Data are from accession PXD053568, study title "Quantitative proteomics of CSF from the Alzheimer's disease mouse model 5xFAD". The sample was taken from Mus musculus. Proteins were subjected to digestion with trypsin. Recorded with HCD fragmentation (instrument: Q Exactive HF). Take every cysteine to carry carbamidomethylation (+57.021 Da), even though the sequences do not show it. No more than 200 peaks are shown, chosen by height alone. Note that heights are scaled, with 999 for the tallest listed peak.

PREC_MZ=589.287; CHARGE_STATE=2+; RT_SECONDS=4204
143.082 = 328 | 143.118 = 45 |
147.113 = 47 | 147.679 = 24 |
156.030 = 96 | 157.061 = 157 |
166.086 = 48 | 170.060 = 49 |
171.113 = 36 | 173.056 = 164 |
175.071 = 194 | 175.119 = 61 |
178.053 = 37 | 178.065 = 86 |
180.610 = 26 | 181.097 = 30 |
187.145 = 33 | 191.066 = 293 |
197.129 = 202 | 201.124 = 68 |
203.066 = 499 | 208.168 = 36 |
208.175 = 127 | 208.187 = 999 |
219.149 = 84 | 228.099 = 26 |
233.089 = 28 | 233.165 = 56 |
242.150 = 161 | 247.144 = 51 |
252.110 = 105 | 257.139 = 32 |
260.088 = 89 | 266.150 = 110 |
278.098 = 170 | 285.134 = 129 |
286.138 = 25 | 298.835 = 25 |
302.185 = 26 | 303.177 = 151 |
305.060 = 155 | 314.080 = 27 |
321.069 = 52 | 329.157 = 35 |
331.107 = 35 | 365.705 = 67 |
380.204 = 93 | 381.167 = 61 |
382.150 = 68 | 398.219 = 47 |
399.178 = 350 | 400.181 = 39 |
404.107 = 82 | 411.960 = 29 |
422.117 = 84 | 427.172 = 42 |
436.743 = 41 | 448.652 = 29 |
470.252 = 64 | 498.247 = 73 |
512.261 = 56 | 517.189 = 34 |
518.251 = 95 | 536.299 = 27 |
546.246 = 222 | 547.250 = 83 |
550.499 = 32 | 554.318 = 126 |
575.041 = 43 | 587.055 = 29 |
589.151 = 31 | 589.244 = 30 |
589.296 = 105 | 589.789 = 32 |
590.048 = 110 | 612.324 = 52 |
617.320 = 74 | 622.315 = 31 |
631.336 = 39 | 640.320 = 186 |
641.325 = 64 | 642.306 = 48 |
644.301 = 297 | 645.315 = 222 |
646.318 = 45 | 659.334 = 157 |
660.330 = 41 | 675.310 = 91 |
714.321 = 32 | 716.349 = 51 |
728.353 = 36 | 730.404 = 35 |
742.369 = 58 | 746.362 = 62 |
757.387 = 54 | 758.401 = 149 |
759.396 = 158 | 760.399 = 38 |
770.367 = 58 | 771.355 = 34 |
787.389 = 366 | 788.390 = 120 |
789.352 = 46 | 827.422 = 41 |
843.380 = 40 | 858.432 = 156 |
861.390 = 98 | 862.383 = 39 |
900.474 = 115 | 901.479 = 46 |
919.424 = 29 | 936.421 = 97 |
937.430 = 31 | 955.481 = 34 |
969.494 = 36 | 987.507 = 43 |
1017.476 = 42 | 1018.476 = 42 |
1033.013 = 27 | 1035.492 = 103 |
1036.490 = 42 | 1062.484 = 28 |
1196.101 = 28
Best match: AAVFNHFISDG
Confidence: 99%
Close rivals: -
Modified residues: none
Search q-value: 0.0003
Source protein: Complement C3 (C3, P01027)
Residues: 914-924
Species: Mus musculus
Termini: one end was not made by the enzyme
Identified fragments: 143.082 (b2+) | 173.056 (y2-H2O+) | 191.066 (y2+) | 242.150 (b3+) | 260.088 (y3-H2O+) | 278.098 (y3+) | 329.157 (y6-H2O++) | 398.219 (int HFI) | 399.178 (int FNH) | 400.181 (int FNH M+1) | 498.247 (int VFNH) | 512.261 (int NHFI) | 518.251 (y9++) | 546.246 (int FNHF) | 547.250 (int FNHF M+1) | 612.324 (a6+) | 622.315 (b6-H2O+) | 640.320 (b6+) | 641.325 (b6+ M+1) | 675.310 (y6+) | 759.396 (a7+) | 760.399 (a7+ M+1) | 770.367 (b7-NH3+) | 787.389 (b7+) | 788.390 (b7+ M+1) | 789.352 (y7+) | 900.474 (b8+) | 901.479 (b8+ M+1) | 936.421 (y8+) | 937.430 (y8+ M+1) | 969.494 (b9-H2O+) | 987.507 (b9+) | 1017.476 (y9-H2O+) | 1018.476 (y9-H2O+ M+1) | 1035.492 (y9+) | 1036.490 (y9+ M+1)